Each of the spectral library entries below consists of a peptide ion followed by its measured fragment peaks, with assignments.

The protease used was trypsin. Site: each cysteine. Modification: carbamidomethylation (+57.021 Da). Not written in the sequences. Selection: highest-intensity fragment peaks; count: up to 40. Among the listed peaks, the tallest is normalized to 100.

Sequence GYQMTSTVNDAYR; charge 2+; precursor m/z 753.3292
321.15 (10.14%) a3 / 345.17 (7.28%)
349.15 (81.79%) b3 / 368.14 (10.69%)
387.16 (9.15%) / 405.18 (13.12%)
409.21 (15.10%) y3 / 463.15 (6.95%) b4-NH3
480.18 (41.24%) b4 / 488.21 (12.35%)
505.21 (17.64%) / 514.74 (6.95%)
525.25 (9.26%) / 537.21 (8.60%)
554.20 (7.17%) / 564.23 (10.25%)
581.23 (32.08%) b5 / 638.28 (98.00%) y5
668.26 (7.28%) b6 / 669.27 (8.38%)
689.29 (6.73%) / 707.29 (7.50%)
715.27 (11.02%) / 724.82 (7.60%) y12++
735.32 (8.82%) / 737.36 (55.57%) y6
744.33 (34.62%) prec-H2O++ / 838.40 (66.06%) y7
851.37 (20.40%) b8-NH3 / 925.43 (100.00%) y8
1026.49 (75.29%) y9 / 1157.53 (12.57%) y10
1158.52 (7.71%) / 1267.57 (89.65%) y11-H2O
1285.57 (62.21%) y11 / 1471.64 (17.86%)
1487.65 (82.57%) / 1489.74 (13.01%)
1505.66 (49.51%) prec / 1506.71 (32.86%)
Confidence: high

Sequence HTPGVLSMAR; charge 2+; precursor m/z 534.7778
239.11 (10.78%) b2 / 240.12 (1.75%)
240.16 (2.09%) / 244.16 (2.25%)
290.11 (1.60%) / 292.13 (1.75%)
293.15 (1.75%) / 391.19 (1.51%)
413.71 (2.25%) / 415.72 (3.26%) y8++
426.24 (1.57%) / 454.26 (2.09%)
464.22 (4.59%) y4 / 466.24 (3.63%)
479.26 (2.12%) / 482.25 (2.68%)
495.25 (1.88%) / 497.23 (1.48%)
516.76 (2.09%) / 560.28 (1.63%) y5-NH3
577.31 (5.91%) y5 / 646.34 (1.57%)
674.29 (1.63%) / 674.35 (2.43%) b7-H2O
676.38 (2.28%) / 677.38 (1.57%)
733.40 (11.58%) y7 / 734.36 (1.79%)
736.37 (2.00%) / 770.41 (1.85%)
772.40 (1.51%) / 812.45 (2.22%)
813.42 (3.60%) y8-NH3 / 830.45 (100.00%) y8
831.52 (1.75%) / 887.48 (1.57%)
931.50 (10.03%) y9 / 941.48 (9.82%)
1050.54 (60.64%) / 1068.55 (37.30%) prec
Confidence: high

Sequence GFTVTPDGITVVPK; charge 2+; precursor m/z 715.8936
244.16 (16.66%) y2 / 260.14 (8.40%)
288.13 (33.62%) b3-H2O / 306.14 (13.64%) b3
355.24 (9.50%) / 356.21 (9.37%)
362.16 (11.98%) / 371.16 (11.16%)
387.20 (46.41%) b4-H2O / 389.18 (27.00%)
406.20 (8.81%) / 408.19 (9.23%)
460.74 (9.50%) / 463.27 (12.26%) y9++
478.26 (39.67%) a5 / 488.24 (61.43%) b5-H2O
506.26 (32.23%) b5 / 543.34 (19.01%) y5
557.32 (8.40%) / 563.33 (8.68%) y11++
571.26 (10.74%) / 604.84 (9.37%) y12-H2O++
682.37 (44.36%) / 713.46 (9.64%) y7
726.36 (10.19%) / 754.89 (9.78%)
756.89 (11.57%) / 783.44 (8.68%)
784.41 (15.84%) / 790.39 (10.88%)
828.47 (11.43%) y8 / 836.96 (15.01%)
896.50 (15.70%) / 925.53 (100.00%) y9
927.54 (24.24%) / 1026.57 (20.52%)
1026.59 (68.46%) y10 / 1108.61 (19.14%) y11-NH3
1226.69 (48.22%) y12 / 1412.78 (51.81%)
Confidence: high

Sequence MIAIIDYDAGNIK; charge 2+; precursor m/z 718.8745
217.13 (14.86%) / 245.12 (16.47%)
255.10 (3.60%) / 316.16 (40.14%) b3
344.15 (4.10%) / 377.22 (3.71%)
380.16 (3.16%) / 383.30 (5.93%)
401.12 (3.66%) / 401.26 (11.25%) a4
421.20 (5.43%) / 429.25 (22.78%) b4
486.24 (3.66%) / 502.29 (6.49%) y5
504.76 (4.99%) y9++ / 507.20 (7.15%)
519.23 (4.43%) / 542.33 (6.04%) b5
548.30 (3.88%) / 567.21 (3.22%)
592.18 (3.27%) / 601.29 (3.88%)
617.15 (3.05%) / 617.32 (3.60%) y6
618.29 (3.49%) / 650.84 (3.10%)
657.35 (3.82%) b6 / 662.34 (6.49%)
702.34 (2.99%) / 703.31 (4.16%)
780.34 (3.33%) / 781.39 (3.94%)
889.44 (4.66%) / 895.42 (59.18%) y8
1008.49 (8.26%) y9 / 1009.51 (11.08%)
1121.58 (4.38%) y10 / 1193.63 (5.10%)
1435.66 (100.00%) / 1437.62 (13.35%)
Confidence: high

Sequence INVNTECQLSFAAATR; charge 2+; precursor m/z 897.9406
228.13 (4.30%) / 229.13 (2.03%)
327.20 (3.41%) / 327.20 (5.30%) b3
328.15 (1.96%) / 347.20 (7.74%) y3
418.23 (12.47%) y4 / 441.24 (7.38%) b4
489.27 (7.26%) y5 / 508.23 (2.41%)
524.26 (8.50%) / 542.29 (5.04%) b5
558.25 (3.58%) / 636.34 (12.23%) y6
671.33 (3.18%) b6 / 672.33 (4.01%)
723.38 (25.98%) y7 / 732.30 (2.20%)
734.85 (3.61%) y13++ / 814.34 (3.56%) b7-NH3
836.46 (8.95%) y8 / 841.39 (5.30%) y15++
880.41 (3.87%) / 890.39 (2.41%)
959.43 (3.58%) b8 / 964.53 (5.80%) y9
1008.45 (1.89%) / 1124.55 (2.03%) y10
1125.56 (2.05%) y10 isotope / 1253.61 (2.41%) y11
1354.63 (2.34%) y12 / 1549.74 (7.55%) y14-H2O
1567.74 (13.21%) y14 / 1663.73 (3.03%)
1682.79 (3.51%) / 1776.85 (37.23%)
1779.79 (4.16%) / 1794.87 (100.00%) prec
1795.96 (5.78%) / 1796.80 (17.85%)
Confidence: high